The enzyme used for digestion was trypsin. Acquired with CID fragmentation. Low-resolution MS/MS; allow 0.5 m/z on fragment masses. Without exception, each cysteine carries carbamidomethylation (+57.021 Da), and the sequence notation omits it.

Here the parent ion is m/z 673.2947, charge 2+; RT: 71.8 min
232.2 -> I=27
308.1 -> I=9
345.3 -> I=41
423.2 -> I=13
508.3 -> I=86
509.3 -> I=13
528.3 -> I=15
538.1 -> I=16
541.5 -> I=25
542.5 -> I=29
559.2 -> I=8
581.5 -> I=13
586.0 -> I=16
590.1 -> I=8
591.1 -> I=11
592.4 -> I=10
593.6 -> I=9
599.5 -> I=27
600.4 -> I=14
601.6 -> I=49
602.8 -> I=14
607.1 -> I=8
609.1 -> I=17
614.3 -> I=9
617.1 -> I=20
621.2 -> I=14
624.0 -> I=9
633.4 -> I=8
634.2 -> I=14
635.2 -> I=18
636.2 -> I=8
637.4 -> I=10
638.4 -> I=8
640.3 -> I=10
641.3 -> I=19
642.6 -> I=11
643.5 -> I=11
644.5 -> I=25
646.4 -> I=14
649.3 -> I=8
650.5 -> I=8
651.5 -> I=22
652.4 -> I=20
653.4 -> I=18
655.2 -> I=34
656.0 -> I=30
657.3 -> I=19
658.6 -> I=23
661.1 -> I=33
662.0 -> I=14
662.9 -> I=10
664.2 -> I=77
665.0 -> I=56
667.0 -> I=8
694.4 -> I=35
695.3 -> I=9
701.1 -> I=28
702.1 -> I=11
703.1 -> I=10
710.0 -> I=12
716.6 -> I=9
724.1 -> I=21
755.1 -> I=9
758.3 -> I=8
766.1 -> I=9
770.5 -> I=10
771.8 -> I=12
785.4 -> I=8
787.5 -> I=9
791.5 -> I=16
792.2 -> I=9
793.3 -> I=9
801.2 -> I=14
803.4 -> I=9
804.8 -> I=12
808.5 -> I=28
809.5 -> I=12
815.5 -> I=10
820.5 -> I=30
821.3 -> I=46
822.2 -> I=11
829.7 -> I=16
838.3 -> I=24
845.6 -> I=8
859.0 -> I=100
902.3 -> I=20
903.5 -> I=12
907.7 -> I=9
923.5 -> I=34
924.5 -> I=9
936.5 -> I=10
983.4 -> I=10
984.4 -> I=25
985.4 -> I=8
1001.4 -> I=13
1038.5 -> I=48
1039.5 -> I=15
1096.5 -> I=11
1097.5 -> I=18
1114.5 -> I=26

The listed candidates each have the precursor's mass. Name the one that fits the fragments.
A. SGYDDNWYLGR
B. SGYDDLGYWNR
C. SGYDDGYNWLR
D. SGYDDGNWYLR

Answer A: SGYDDNWYLGR.

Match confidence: almost certain, 99%
Marked peaks: 232.2 y2, 308.1 b3, 345.3 y3, 423.2 b4, 508.3 y4, 509.3 y4 M+1, 601.6 y9++, 634.2 b6-H2O, 635.2 b6-NH3, 636.2 b6-NH3 M+1, 664.2 parent-H2O++, 694.4 y5, 695.3 y5 M+1, 808.5 y6, 809.5 y6 M+1, 821.3 b7-NH3, 822.2 b7-NH3 M+1, 838.3 b7, 923.5 y7, 924.5 y7 M+1, 983.4 b8-H2O, 984.4 b8-NH3, 985.4 b8-NH3 M+1, 1001.4 b8, 1038.5 y8, 1039.5 y8 M+1, 1096.5 b9-H2O, 1097.5 b9-NH3, 1114.5 b9